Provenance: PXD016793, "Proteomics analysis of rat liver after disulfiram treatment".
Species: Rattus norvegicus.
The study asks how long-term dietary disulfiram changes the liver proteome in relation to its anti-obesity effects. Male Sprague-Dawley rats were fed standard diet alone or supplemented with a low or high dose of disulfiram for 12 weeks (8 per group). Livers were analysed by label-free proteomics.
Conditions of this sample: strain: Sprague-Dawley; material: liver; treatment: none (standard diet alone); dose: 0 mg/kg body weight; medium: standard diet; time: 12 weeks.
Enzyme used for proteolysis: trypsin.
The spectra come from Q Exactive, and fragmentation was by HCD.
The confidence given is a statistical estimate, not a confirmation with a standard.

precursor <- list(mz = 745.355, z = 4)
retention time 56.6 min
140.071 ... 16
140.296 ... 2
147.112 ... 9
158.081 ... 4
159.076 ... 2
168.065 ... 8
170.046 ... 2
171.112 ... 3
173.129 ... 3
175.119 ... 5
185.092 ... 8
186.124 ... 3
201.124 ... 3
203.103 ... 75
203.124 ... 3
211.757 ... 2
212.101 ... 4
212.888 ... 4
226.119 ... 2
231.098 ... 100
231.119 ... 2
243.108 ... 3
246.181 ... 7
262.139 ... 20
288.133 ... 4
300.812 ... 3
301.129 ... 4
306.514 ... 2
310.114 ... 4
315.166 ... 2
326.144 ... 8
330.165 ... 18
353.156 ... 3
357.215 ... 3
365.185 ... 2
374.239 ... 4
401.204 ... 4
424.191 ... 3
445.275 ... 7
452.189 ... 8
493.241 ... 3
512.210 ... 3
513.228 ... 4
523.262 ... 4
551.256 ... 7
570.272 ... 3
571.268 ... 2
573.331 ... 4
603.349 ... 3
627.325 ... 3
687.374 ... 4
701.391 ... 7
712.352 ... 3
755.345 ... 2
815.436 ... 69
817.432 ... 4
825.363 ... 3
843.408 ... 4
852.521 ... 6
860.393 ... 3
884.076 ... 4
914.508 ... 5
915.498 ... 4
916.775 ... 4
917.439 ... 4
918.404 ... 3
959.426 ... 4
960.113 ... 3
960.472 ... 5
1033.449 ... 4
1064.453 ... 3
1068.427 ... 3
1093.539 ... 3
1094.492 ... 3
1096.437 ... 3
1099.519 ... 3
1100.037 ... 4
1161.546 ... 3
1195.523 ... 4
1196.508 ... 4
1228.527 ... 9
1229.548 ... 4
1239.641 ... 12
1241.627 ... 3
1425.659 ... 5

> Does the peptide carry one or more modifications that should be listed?
The answer is no.

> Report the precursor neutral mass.
2977.391 Da, found by subtracting 1.00728 from the m/z and multiplying the difference by 4.

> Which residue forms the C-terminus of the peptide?
Lysine, written K.

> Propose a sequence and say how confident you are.
TEVAAGDHPTDAEMKGEPNNVAGNQAQVK
ID confidence: 0.99

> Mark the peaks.
147.11 = y1, 246.18 = y2, 374.24 = y3, 445.28 = y4, 573.33 = y5, 687.37 = y6, 815.44 = y8, 914.51 = y9, 1239.64 = y12, 1099.52 = y21++, 916.78 = y27+++, 231.10 = b2, 330.17 = b3, 401.20 = b4, 357.22 = y3-NH3, 860.39 = b9-H2O, 203.10 = a2, 171.11 = int(VA), 186.12 = int(KG), 212.10 = int(PN), 243.11 = int(NQ), 310.11 = int(GDH), 315.17 = int(KGE), 326.14 = int(PNN)

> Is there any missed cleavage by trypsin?
Yes; the enzyme missed 1, after K15.

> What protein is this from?
Peptidyl-prolyl cis-trans isomerase FKBP4 (Fkbp4, Q9QVC8), residues 427 to 455.